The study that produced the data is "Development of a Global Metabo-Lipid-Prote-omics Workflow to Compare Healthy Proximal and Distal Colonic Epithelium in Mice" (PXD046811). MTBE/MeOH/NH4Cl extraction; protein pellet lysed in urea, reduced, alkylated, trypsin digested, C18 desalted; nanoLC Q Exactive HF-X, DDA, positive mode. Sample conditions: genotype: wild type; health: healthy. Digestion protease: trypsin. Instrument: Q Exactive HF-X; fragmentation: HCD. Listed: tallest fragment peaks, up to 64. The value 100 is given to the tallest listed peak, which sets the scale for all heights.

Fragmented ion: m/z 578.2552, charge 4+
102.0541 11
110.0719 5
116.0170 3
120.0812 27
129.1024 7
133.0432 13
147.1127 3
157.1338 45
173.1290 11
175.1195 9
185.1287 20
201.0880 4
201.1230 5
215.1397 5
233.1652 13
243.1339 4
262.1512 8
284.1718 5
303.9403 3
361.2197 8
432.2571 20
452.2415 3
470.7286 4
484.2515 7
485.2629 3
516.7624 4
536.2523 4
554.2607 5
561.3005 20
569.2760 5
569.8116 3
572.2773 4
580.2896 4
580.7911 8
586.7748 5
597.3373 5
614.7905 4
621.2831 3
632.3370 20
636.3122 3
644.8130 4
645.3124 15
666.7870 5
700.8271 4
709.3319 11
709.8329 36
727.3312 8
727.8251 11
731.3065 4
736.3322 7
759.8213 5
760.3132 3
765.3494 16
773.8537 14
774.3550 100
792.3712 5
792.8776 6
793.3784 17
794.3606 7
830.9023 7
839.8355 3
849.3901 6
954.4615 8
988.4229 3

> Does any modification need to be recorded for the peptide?
Yes. Present: carbamidomethylation on C11 and carbamidomethylation on C14.

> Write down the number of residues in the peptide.
A total of 20 residues.

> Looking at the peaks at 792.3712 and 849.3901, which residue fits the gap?
The distance between the peaks is 57.0189, which fits the residue mass of glycine (G), 57.0215.

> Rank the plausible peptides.
PKHEFSVDMTC[Carbamidomethyl]EGC[Carbamidomethyl]AEAVSR [confident]

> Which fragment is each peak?
102.05 = immonium E; 110.07 = immonium H; 120.08 = immonium F; 133.04 = immonium C(cam); 175.12 = y(1); 201.09 = AE internal; 262.15 = y(2); 361.22 = y(3); 432.26 = y(4); 470.73 = b(8)++; 536.25 = b(9)++; 561.30 = y(5); 586.77 = b(10)++; 632.34 = y(6); 666.79 = b(11)++; 709.33 = b(6)-NH3; 731.31 = b(12)++; 759.82 = b(13)++; 774.36 = y(7)-H2O; 792.37 = y(7); 839.84 = b(14)++; 849.39 = y(8)

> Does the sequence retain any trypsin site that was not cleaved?
Yes, 1: after K2.

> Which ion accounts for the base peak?
mz=774.3550; ion=y(7)-H2O; description=the last 7 residues (CAEAVSR), charge 1+ after loss of water

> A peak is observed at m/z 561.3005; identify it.
Ion: y(5). m/z: 561.3005. Corresponds to the last 5 residues (EAVSR), charge 1+.